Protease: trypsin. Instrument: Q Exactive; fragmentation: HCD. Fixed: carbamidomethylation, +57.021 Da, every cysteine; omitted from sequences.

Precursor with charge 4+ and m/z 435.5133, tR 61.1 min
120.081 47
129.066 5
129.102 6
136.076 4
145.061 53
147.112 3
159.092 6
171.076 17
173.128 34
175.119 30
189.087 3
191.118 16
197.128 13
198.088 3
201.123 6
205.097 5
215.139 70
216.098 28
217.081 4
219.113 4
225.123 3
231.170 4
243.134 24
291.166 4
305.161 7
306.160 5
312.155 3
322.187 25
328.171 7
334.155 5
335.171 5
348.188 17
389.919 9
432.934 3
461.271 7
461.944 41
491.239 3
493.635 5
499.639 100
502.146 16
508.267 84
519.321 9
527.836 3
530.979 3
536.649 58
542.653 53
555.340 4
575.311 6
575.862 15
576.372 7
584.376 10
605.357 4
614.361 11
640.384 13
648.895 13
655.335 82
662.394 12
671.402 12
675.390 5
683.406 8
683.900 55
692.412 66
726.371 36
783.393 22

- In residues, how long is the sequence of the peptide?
  Residue count: 14.

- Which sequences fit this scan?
  IEISELNRVIQRLR 99%

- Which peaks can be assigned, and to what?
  {"int(IS-CO)": 173.128, "y1+": 175.119, "int(SE-CO)": 189.087, "int(IS)": 201.123, "a2+": 215.139, "int(SE)": 217.081, "b2-H2O+": 225.123, "b2+": 243.134, "y9+++": 389.919, "y10+++": 432.934, "y11+++": 461.944, "y12+++": 499.639, "y8-NH3++": 519.321, "y8++": 527.836, "y13+++": 542.653, "y4-NH3+": 555.340, "y9-NH3++": 575.862, "y9++": 584.376, "y10-NH3++": 640.384, "y10++": 648.895, "y11-H2O++": 683.406, "y11-NH3++": 683.900, "y11++": 692.412}